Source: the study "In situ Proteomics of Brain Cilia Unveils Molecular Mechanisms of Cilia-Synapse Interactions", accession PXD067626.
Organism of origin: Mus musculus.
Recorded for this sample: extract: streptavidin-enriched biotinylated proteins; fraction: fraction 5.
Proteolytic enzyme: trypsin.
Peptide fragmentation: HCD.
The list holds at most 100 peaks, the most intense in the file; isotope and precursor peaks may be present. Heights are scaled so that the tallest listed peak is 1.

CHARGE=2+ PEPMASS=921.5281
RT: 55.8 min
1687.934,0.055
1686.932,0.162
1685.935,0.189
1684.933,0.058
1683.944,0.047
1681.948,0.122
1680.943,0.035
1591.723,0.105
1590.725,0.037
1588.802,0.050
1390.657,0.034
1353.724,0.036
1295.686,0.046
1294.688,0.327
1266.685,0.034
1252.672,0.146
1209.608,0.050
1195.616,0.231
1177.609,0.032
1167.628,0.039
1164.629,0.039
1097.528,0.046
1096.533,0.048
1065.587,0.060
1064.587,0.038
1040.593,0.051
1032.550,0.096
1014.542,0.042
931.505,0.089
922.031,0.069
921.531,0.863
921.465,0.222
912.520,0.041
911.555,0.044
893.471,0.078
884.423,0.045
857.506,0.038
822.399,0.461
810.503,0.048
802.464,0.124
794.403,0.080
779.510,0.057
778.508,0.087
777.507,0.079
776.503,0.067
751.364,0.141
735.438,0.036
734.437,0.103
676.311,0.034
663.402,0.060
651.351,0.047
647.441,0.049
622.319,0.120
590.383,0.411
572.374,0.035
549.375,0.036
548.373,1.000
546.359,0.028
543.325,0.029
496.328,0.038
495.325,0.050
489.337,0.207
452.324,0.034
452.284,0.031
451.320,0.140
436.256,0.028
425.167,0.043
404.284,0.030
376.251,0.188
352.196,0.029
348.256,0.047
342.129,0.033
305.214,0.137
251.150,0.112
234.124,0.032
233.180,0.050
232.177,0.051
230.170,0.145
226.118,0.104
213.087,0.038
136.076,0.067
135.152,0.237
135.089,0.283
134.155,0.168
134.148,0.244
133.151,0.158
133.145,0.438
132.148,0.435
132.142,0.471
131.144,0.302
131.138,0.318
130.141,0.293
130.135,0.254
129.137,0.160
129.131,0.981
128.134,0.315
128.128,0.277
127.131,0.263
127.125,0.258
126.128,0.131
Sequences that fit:
1. [TMTpro]-ALTPDETYVPK[TMTpro] - 99%
Formula: C72[13C]14H138N14[15N]4O25
Precursor mass error: -0.8 ppm
Bond coverage: 9 of 10
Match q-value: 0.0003
Taxon: Bos taurus
Peak labels:
126.128 tag reporter
127.125 tag reporter
127.131 tag reporter
128.128 tag reporter
128.134 tag reporter
129.131 tag reporter
129.137 tag reporter
130.135 tag reporter
130.141 tag reporter
131.138 tag reporter
131.144 tag reporter
132.142 tag reporter
132.148 tag reporter
133.145 tag reporter
133.151 tag reporter
134.148 tag reporter
134.155 tag reporter
135.152 tag reporter
136.076 immonium Y
213.087 PD internal
305.214 tag ion
342.129 PDE internal
348.256 a1
376.251 b1
451.320 y1
452.324 y1 M+1
489.337 b2
548.373 y2
549.375 y2 M+1
572.374 b3-H2O
590.383 b3
647.441 y3
802.464 b5
810.503 y4
911.555 y5
912.520 precursor-H2O^2
921.531 precursor^2
922.031 precursor^2 M+1
931.505 b6
1014.542 b7-H2O
1032.550 b7
1040.593 y6
1167.628 a8
1177.609 b8-H2O
1195.616 b8
1252.672 y8
1266.685 a9
1294.688 b9
1295.686 b9 M+1
1353.724 y9